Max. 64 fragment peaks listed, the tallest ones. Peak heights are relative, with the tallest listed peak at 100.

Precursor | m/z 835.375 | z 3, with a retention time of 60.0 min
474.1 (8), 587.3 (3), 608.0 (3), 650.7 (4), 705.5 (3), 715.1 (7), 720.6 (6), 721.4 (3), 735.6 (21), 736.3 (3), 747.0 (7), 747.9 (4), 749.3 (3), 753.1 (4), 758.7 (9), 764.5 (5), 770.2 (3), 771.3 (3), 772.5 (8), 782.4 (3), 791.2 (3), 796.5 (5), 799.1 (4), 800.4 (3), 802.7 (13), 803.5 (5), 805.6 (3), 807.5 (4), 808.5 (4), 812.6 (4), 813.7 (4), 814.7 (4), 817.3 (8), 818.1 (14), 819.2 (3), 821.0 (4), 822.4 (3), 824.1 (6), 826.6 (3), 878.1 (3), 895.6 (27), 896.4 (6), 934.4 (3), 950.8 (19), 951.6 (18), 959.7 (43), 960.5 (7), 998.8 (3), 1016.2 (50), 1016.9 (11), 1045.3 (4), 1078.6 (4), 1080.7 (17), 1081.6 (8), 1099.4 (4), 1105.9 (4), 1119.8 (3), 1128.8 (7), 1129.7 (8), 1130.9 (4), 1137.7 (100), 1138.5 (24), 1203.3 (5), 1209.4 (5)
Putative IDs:
- VMNELQDMDESHYYM[Oxidation]ITQLK (0.75)
- VMNELQDM[Oxidation]DESHYYMITQLK (0.20)
The site of the modification is ambiguous.
Observed mass: 2503.103 Da
What each peak is, assuming the first: b4 (474.1), b5 (587.3), y6 (749.3), y18^3 (758.7), y12^2 (772.5), y19^3 (802.7), y14^2 (895.6), y15-18^2 or y15-17^2 (950.8), y15^2 (959.7), y16^2 (1016.2), y17^2 (1080.7), y18^2 (1137.7)

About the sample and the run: The digesting enzyme was trypsin. MS/MS on LTQ Orbitrap Velos, fragmentation by CID. Fragments were measured at unit resolution, so match them within 0.5 m/z.